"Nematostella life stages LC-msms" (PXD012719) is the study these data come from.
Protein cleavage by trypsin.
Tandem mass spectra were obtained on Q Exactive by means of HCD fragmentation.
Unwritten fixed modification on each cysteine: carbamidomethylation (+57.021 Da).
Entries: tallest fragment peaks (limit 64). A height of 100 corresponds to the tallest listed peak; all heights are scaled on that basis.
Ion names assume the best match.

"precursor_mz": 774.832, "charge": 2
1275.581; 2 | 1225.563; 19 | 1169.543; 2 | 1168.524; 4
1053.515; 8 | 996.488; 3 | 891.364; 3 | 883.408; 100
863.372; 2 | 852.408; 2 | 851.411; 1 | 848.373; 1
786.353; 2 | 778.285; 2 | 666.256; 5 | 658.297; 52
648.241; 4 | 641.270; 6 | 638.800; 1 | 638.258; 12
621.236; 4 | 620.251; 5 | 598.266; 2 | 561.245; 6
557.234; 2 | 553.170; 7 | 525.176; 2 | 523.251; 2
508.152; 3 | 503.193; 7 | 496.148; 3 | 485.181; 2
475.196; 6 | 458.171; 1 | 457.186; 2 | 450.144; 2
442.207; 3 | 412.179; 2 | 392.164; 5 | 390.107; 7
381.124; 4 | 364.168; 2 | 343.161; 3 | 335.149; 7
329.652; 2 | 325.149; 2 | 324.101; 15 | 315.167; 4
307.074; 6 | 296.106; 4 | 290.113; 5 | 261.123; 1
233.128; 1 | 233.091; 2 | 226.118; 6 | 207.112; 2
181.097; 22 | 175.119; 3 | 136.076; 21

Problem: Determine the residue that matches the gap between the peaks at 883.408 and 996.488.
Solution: Peak-to-peak difference 113.080; matches leucine or isoleucine (L/I), residue mass 113.084.

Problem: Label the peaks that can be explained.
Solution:
175.119	y(1)
335.149	y(2)
561.245	y(4)
658.297	y(5)
786.353	y(6)
883.408	y(7)
442.207	y(7)²⁺
996.488	y(8)
1053.515	y(9)
1225.563	y(11)
324.101	b(2)
381.124	b(3)
496.148	b(4)
553.170	b(5)
666.256	b(6)
891.364	b(8)
641.270	y(5)-NH3
648.241	b(6)-H2O
296.106	a(2)
525.176	a(5)
638.258	a(6)
863.372	a(8)
226.118	internal PQ
343.161	internal GN(deam)GI
390.107	internal CGN(deam)G
136.076	Y immonium

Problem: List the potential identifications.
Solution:
#1 YCGN(deam)GIPQPPECR: very high

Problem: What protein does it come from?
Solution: UMOD/GP2/OIT3-like D8C domain-containing protein (NEMVEDRAFT_v1g239786, A7RPI5), residues 163 to 175; number of other genes with the same peptide: 3.